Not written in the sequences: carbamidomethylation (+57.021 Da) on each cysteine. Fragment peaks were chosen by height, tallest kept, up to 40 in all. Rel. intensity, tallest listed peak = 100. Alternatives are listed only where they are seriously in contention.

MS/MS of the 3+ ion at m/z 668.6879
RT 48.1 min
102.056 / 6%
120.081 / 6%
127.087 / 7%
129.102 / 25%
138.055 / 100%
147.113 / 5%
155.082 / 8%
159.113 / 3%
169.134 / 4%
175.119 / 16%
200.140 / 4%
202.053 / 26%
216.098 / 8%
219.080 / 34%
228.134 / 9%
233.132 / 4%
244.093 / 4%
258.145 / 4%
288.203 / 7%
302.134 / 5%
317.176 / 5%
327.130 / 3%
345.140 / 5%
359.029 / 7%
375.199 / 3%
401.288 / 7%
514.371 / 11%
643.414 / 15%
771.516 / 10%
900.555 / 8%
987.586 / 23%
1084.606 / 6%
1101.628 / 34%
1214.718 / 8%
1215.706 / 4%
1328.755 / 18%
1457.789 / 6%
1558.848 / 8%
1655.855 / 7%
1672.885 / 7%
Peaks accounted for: 175.12 [y1+], 288.20 [y2+], 401.29 [y3+], 514.37 [y4+], 643.41 [y5+], 771.52 [y6+], 900.56 [y7+], 987.59 [y8+], 1101.63 [y9+], 1214.72 [y10+], 1328.76 [y11+], 1457.79 [y12+], 1558.85 [y13+], 1672.89 [y14+], 219.08 [b2+], 1084.61 [y9-NH3+], 1655.86 [y14-NH3+], 155.08 [b2-CH4SO+], 200.14 [int. IN-CO], 216.10 [int. NT], 228.13 [int. IN], 244.09 [int. EN], 258.15 [int. EK], 327.13 [int. NTE-H2O], 345.14 [int. NTE], 102.06 [Imm-E]
Top candidate: AM[+15.9949]INTENLNSEKELILR (confidence 99%)
Precursor error: +3.1 ppm; Share of listed intensity explained: 57%; Bond coverage: 15 of 16; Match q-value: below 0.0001; Precursor neutral mass: 2003.042 Da

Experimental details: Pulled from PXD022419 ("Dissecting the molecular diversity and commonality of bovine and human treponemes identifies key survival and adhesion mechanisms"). Conditions of this sample: material: cell pellet. The peptides result from digestion with trypsin. Instrument of acquisition: Q Exactive.